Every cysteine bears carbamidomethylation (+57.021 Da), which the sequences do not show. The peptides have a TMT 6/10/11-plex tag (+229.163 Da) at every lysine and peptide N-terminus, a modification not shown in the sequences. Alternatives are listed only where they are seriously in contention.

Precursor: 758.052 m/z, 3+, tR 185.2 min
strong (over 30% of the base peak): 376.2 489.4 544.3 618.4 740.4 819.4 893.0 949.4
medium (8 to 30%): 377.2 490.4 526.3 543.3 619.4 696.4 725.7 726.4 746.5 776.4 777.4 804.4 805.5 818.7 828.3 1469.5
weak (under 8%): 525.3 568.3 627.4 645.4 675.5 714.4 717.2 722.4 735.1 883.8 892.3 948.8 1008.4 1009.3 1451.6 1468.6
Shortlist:
1. WCSLPYEDSTWELK [fairly confident, 90%]
Bonds covered: 5 of 13
Precursor neutral mass: 2271.134 Da
Stretches of unproven order: W1-L4, P5-T10
Peaks accounted for: 376.2 is y1, 377.2 is y1+i, 489.4 is y2, 490.4 is y2+i, 618.4 is y3, 619.4 is y3+i, 645.4 is b3-18, 725.7 is b10-18(2+), 735.1 is b10(2+), 776.4 is b4, 777.4 is b4+i, 804.4 is y4, 819.4 is b11-18(2+), 828.3 is b11(2+), 892.3 is b12(2+), 949.4 is b13(2+), 1008.4 is a6, 1468.6 is b10

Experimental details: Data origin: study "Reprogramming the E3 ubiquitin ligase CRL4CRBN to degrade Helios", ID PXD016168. This one is from Homo sapiens. Sample details: run type: fraction series; strain: Jurkat; material: cells; health: T-cell acute lymphoblastic leukemia cell line; time: 4 hours; tmt channels: vehicle (DMSO) x3, ALV1 1 µM, ALV2 1 µM; fraction: 1. Cleaved with trypsin. Fragment spectra were generated by CID and measured on Orbitrap Fusion Lumos. MS2 resolution: low (0.5 m/z tolerance).